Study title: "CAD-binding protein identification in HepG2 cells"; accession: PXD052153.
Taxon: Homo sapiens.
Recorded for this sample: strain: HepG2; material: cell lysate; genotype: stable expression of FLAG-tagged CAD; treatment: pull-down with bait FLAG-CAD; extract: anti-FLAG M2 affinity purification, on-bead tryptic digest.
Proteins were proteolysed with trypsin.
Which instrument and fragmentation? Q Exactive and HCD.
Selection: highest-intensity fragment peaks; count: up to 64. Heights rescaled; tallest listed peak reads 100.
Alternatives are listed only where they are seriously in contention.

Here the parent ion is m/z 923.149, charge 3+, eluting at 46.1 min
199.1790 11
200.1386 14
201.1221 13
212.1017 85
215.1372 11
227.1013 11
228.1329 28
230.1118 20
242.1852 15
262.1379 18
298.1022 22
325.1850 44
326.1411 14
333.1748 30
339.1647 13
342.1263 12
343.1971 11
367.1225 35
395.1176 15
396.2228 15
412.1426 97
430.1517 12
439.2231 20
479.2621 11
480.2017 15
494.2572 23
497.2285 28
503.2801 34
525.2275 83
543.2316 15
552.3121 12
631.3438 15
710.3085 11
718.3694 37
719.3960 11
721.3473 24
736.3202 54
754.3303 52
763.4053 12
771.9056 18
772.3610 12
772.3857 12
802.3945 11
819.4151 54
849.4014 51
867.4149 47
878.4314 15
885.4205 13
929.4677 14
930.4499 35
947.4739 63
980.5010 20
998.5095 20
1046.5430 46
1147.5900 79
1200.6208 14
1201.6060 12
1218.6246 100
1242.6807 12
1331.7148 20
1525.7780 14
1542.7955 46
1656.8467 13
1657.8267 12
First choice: EE(cam)NIQTLLINPNIATVQTSQGLADK (confidence 35%); E(cam)ENIQTLLINPNIATVQTSQGLADK (confidence 35%)
Measured neutral mass: 2766.425 Da
Annotation for the first candidate: NI-CO internal (200.1386), TV internal (201.1221), NP internal (212.1017), TL internal (215.1372), NI internal (228.1329), QT internal (230.1118), y_2+ (262.1379), b_2-H2O+ (298.1022), INP internal (325.1850), NPN internal (326.1411), y_3+ (333.1748), IQT internal (343.1971), PNIA internal (396.2228), b_3-H2O+ (412.1426), b_3+ (430.1517), y_5+ (503.2801), b_4-H2O+ (525.2275), y_6+ (631.3438), y_7+ (718.3694), b_6-H2O+ (754.3303), y_15++ (771.9056), y_8-NH3+ (802.3945), y_8+ (819.4151), b_7-H2O+ (867.4149), b_7+ (885.4205), y_9-H2O+ (929.4677), y_9-NH3+ (930.4499), y_9+ (947.4739), b_8-H2O+ (980.5010), b_8+ (998.5095), y_10+ (1046.5430), y_11+ (1147.5900), y_12-H2O+ (1200.6208), y_12-NH3+ (1201.6060), y_12+ (1218.6246), y_13+ (1331.7148), y_15-NH3+ (1525.7780), y_15+ (1542.7955), y_16+ (1656.8467)